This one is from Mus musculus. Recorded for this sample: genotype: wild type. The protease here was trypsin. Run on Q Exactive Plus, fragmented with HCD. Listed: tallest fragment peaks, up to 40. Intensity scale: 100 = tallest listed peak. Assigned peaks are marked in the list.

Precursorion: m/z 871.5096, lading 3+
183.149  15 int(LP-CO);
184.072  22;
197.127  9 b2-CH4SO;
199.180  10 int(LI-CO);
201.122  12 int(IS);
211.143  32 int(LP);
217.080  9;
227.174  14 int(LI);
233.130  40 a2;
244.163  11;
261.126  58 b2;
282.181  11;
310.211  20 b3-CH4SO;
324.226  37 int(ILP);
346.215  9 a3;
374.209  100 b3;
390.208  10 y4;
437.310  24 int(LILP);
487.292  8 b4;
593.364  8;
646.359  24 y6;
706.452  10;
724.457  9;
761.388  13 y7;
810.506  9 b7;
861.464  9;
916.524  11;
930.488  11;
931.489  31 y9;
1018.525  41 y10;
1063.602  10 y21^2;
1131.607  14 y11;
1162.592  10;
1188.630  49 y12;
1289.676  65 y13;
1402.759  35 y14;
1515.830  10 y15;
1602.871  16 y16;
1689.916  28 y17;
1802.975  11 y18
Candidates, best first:
  M(+15.99)LILPLIISSLITGLSGLDAK(+57.02)ASGR 0.70
Observed mass: 2611.507 Da